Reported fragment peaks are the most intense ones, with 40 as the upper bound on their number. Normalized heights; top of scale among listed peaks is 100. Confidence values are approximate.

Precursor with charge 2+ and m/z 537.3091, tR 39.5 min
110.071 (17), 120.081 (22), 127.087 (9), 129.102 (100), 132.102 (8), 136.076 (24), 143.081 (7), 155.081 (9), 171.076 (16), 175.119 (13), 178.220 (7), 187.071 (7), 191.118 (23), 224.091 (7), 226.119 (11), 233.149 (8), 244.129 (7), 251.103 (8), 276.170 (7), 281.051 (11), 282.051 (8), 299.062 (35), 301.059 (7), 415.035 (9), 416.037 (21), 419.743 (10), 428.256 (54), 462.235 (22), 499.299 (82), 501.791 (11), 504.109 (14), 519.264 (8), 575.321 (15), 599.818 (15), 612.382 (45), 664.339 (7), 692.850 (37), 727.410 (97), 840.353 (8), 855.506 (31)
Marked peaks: 120.081 -> immonium F, 175.119 -> y1, 191.118 -> a2, 244.129 -> int KD, 276.170 -> int FK, 419.743 -> y7-NH3^2, 428.256 -> y7^2, 462.235 -> b4, 499.299 -> y4, 501.791 -> y8^2, 575.321 -> b5, 612.382 -> y5, 727.410 -> y6, 855.506 -> y7
Leading candidate: AFKDIPVQR (confidence 0.99)
Monoisotopic mass: 1072.6029 Da
Bonds covered: 6 of 8
Residues the ladder does not order: P6-Q8

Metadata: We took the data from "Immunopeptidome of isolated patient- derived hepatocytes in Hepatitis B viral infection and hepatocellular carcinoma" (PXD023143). The sample derives from Homo sapiens. No protease was used to prepare these peptides. Peptides were fragmented with HCD and the spectra were recorded on Orbitrap Fusion Lumos.